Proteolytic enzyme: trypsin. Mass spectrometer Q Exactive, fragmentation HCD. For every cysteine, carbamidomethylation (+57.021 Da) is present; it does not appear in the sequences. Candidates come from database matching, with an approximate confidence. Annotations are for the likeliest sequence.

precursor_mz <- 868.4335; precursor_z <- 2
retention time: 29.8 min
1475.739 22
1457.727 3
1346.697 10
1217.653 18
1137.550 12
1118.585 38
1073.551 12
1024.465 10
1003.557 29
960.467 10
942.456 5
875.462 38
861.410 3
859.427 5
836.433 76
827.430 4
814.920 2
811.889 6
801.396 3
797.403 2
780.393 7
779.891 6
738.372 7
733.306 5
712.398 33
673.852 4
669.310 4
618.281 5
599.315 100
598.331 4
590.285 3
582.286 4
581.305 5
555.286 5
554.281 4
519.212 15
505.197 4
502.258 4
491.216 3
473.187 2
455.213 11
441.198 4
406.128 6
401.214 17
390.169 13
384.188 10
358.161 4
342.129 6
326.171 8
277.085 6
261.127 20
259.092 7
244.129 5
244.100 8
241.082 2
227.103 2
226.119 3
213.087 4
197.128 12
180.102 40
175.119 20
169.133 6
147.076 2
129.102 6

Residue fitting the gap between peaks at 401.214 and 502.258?
Gap: 101.044 | Match: threonine (T) | Residue mass: 101.048

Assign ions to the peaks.
y1 +R: 175.119
y3 +PQ[+0.9840]: 401.214
y4 +T: 502.258
y5 +P: 599.315
y6 +I: 712.398
y7 +Y: 875.462
y8 +K: 1003.557
y9 +D: 1118.585
y10 +V: 1217.653
y11 +E: 1346.697
y11^2: 673.852
y12 +E: 1475.739
y12^2: 738.372
y13^2 +M[+15.9949]: 811.889
b2 +LM[+15.9949]: 261.127
b3 +E: 390.169
b4 +E: 519.212
b5 +V: 618.281
b6 +D: 733.306
b7 +K: 861.410
b8 +Y: 1024.465
b9 +I: 1137.550
y3-NH3: 384.188
y5-H2O: 581.305
y5-NH3: 582.286
y12-H2O: 1457.727
y13-CH4SO^2: 779.891
b2-CH4SO: 197.128
b3-CH4SO: 326.171
b4-CH4SO: 455.213
b5-CH4SO: 554.281
b6-CH4SO: 669.310
b7-CH4SO: 797.403
b8-CH4SO: 960.467
b9-CH4SO: 1073.551
a4: 491.216
a5: 590.285
prec-CH4SO^2: 836.433
prec-H2O^2: 859.427
PQ[+0.9840] internal: 227.103
EE-H2O internal: 241.082
DK internal: 244.129
EE internal: 259.092
M[+15.9949]E internal: 277.085
EEV internal: 358.161
M[+15.9949]EE internal: 406.128
EEVD internal: 473.187
M[+15.9949]EEV internal: 505.197
y13-CH4SO^2 13C: 780.393

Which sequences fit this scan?
LM[+15.9949]EEVDKYIPTPQ[+0.9840]R, probability 95%

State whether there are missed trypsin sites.
Missed cleavage count: 1; located after K7.

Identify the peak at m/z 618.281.
Identity of m/z 618.281: b5 - the first 5 residues (LMEEV), charge 1+.

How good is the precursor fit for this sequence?
The theoretical m/z is 868.4322, which gives an error of +1.5 ppm.